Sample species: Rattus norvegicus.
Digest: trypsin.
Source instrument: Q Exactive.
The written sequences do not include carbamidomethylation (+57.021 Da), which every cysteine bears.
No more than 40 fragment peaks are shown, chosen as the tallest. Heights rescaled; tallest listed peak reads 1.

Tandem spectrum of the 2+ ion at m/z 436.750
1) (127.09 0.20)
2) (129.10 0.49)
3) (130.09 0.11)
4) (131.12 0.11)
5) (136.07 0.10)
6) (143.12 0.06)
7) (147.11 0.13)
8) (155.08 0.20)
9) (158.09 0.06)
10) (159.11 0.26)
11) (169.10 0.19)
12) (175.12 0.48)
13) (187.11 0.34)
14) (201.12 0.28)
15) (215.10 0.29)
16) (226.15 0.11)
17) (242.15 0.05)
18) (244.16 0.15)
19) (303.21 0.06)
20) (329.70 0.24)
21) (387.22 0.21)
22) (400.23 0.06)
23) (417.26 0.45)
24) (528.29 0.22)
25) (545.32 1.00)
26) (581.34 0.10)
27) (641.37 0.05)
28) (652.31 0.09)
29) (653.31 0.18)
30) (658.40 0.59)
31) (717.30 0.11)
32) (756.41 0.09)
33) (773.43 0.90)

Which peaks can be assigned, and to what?
175.12 (y1 +R), 303.21 (y2 +K), 417.26 (y3 +N), 545.32 (y4 +Q), 658.40 (y5 +I), 329.70 (y5^2), 773.43 (y6 +D), 387.22 (y6^2), 215.10 (b2 +VD), 158.09 (y1-NH3), 400.23 (y3-NH3), 528.29 (y4-NH3), 641.37 (y5-NH3), 756.41 (y6-NH3), 187.11 (a2), 242.15 (int. IQ)

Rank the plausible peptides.
VDIQNKR (99%)